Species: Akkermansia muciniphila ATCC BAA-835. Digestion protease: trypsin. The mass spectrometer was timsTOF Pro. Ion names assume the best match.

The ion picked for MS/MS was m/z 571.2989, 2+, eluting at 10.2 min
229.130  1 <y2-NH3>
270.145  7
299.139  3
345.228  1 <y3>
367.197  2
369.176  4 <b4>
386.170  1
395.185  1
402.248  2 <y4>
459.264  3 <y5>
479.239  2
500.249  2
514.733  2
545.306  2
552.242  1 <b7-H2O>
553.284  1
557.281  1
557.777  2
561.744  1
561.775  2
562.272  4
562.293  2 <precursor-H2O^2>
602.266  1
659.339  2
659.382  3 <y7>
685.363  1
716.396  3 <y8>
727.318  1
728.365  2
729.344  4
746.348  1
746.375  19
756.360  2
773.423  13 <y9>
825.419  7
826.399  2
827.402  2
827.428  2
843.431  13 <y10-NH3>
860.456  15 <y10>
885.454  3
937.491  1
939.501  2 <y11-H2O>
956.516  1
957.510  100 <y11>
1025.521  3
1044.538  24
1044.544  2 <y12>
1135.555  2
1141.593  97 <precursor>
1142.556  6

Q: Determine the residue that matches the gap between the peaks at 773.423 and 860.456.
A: Gap: 87.033 | Match: serine (S) | Residue mass: 87.032

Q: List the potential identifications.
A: PSPSGGSLGGVAR
Conf.: firm

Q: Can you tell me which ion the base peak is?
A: m/z 957.510: y11, the last 11 residues (PSGGSLGGVAR), charge 1+.

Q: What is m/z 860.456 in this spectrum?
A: The peak at m/z 860.456 belongs to y10, i.e. the last 10 residues (SGGSLGGVAR), charge 1+.